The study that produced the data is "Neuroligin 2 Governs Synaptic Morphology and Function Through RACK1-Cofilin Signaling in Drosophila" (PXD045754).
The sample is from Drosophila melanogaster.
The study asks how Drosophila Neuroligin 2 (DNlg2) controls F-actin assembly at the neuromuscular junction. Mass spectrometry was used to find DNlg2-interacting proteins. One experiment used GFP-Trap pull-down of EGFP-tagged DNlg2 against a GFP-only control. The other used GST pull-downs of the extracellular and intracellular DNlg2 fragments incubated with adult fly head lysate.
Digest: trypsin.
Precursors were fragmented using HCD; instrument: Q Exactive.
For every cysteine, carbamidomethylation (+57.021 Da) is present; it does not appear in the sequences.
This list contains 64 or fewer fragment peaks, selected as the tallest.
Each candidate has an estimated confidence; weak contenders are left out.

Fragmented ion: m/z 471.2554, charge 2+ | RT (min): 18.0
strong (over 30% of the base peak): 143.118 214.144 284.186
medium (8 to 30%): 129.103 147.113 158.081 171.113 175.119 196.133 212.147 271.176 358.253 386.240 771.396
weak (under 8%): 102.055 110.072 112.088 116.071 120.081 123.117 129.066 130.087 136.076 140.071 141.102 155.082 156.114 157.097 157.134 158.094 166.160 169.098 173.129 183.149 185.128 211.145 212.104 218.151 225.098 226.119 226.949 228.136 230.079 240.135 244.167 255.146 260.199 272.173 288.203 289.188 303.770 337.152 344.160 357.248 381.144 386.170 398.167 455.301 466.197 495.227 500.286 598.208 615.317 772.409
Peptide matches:
1. AVGVDNPAAK (confidence 0.99)
Mods: none
Monoisotopic mass: 940.4978 Da
Precursor error: -1.6 ppm
Cleavages seen: 8 of 9
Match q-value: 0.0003
Protein match: T-complex protein 1 subunit beta (CCT2, Q9W392)
Taxon: Drosophila melanogaster
Precursor neutral mass: 940.496 Da
Residues whose order the peaks leave open: A1-V2
Identified fragments:
147.113  y1 +K
218.151  y2 +A
289.188  y3 +A
386.240  y4 +P
500.286  y5 +N
615.317  y6 +D
771.396  y8 +GV
171.113  b2 +AV
228.136  b3 +G
129.103  y1-H2O
130.087  y1-NH3
271.176  y3-H2O
143.118  a2
240.135  internal PAA
386.170  internal GVDN
398.167  internal DNPA